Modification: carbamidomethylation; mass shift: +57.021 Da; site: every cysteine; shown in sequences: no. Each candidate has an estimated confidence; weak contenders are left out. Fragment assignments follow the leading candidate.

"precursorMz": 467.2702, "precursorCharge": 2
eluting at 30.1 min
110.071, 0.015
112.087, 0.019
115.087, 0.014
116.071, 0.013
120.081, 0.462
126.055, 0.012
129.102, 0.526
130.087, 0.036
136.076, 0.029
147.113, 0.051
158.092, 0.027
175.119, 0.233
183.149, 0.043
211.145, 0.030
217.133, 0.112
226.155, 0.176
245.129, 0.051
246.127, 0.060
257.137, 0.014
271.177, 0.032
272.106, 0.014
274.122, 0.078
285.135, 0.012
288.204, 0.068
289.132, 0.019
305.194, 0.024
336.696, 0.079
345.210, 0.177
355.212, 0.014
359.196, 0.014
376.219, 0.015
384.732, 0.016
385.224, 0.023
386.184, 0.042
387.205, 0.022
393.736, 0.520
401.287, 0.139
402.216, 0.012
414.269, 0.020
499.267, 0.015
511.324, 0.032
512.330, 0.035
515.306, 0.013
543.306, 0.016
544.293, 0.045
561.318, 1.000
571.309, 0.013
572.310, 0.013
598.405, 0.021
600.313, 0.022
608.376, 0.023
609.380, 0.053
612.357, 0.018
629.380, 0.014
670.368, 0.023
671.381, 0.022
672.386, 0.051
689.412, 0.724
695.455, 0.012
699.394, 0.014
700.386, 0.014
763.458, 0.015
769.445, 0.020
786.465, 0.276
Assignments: 112.087 imm. R-NH3, 120.081 imm. F, 158.092 y1-NH3, 175.119 y1, 217.133 a2, 226.155 int PK, 245.129 b2, 246.127 int CI-CO, 271.177 y2-NH3, 274.122 int CI, 288.204 y2, 289.132 int KC, 336.696 y5-NH3^2, 345.210 y5^2, 355.212 b3-H2O, 385.224 y6-NH3^2, 386.184 int PKC, 387.205 int CIL, 393.736 y6^2, 401.287 y3, 402.216 int KCI, 499.267 int PKCI, 543.306 y4-H2O, 544.293 y4-NH3, 561.318 y4, 612.357 int PKCIL, 672.386 y5-NH3, 689.412 y5, 769.445 y6-NH3, 786.465 y6
Possible sequences:
- FPKCILR (0.99)
Molecular formula: C43H72N12O9S | Error: -0.8 ppm | Bonds covered: 6 of 6 | Neutral mass: 932.526 Da

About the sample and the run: Experimental condition: run type: standard. Dissociation method: HCD. These are synthetic peptides, not a digest.